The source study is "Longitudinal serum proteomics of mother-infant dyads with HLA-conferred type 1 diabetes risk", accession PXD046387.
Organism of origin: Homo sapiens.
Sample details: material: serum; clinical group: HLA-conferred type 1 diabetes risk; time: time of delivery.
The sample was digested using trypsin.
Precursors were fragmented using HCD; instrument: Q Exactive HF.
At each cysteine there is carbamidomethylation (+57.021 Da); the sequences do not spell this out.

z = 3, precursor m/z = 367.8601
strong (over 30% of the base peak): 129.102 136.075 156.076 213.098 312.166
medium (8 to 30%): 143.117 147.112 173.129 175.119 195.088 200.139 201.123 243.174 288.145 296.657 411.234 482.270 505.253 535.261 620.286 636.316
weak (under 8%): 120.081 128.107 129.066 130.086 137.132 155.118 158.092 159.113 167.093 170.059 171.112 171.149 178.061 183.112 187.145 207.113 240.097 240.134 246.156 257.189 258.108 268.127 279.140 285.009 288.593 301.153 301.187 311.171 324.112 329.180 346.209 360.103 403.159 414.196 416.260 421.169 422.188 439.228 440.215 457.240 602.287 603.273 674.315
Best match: AKEQYAVVGH
Certainty: near certain, 99%
Elemental formula: C49H76N14O15
Share of listed intensity explained: 60%
Bonds covered: 8 of 9
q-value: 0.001
Taxon: Homo sapiens
Cleavage: one end was not made by the enzyme
Residues the ladder does not order: A1-K2
What each peak is:
mz,ion
213.10,y2
156.08,y1
136.08,Imm-Y
312.17,y3
411.23,y4
195.09,y2-H2O
200.14,b2
143.12,AV-CO internal
482.27,y5
311.17,b3-H2O
183.11,b2-NH3
240.10,EQ-H2O internal
603.27,b5-NH3
457.24,b4
440.22,b4-NH3
329.18,b3
258.11,EQ internal
301.19,a3
171.11,AV internal
602.29,b5-H2O
674.32,b6-NH3
403.16,EQY-H2O internal
421.17,EQY internal
439.23,b4-H2O